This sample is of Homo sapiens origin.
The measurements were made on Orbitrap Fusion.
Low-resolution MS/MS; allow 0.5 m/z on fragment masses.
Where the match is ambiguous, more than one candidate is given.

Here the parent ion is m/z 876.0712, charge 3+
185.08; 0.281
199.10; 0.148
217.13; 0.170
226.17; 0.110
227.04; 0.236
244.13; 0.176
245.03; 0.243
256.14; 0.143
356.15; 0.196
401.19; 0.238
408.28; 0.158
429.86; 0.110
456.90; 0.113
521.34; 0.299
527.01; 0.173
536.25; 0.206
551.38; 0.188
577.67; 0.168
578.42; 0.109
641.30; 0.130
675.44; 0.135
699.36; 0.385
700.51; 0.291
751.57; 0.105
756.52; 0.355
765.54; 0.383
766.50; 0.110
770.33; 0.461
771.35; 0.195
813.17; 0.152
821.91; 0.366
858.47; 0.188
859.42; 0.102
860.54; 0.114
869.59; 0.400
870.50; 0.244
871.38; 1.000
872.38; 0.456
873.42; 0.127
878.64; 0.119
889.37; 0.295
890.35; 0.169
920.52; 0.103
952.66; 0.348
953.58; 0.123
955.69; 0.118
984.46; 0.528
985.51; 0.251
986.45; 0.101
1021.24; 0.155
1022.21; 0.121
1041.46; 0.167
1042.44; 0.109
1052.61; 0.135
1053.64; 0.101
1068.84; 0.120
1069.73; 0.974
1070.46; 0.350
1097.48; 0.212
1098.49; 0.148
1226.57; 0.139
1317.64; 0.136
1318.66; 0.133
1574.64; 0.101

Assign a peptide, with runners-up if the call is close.
EDEDPHR(+10)PPTSEELLTAYGYMR(+10)
Assignment confidence: 0.99

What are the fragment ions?
* 185.08 = y1
* 217.13 = a2
* 227.04 = b2-18
* 245.03 = b2
* 356.15 = b3-18
* 536.25 = y4
* 699.36 = y5
* 756.52 = b13-18^2
* 765.54 = b13^2
* 770.33 = y6
* 771.35 = y6+i
* 821.91 = b14^2
* 860.54 = y15-18^2
* 869.59 = y15^2
* 871.38 = y7
* 872.38 = y7+i
* 878.64 = b15^2
* 889.37 = b7
* 890.35 = b7+i
* 952.66 = y16^2
* 984.46 = y8
* 985.51 = y8+i
* 1021.24 = y17^2
* 1069.73 = y18^2
* 1097.48 = y9
* 1098.49 = y9+i
* 1226.57 = y10

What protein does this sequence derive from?
Large subunit GTPase 1 homolog (LSG1, Q9H089), residues 496 to 517.

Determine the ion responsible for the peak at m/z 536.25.
m/z 536.25, ion y4, the last 4 residues (GYMR), charge 1+.

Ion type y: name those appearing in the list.
y1, y4, y5, y6, y7, y8, y9, y10, y15, y16, y17 and y18.

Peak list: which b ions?
b2, b7, b13, b14 and b15.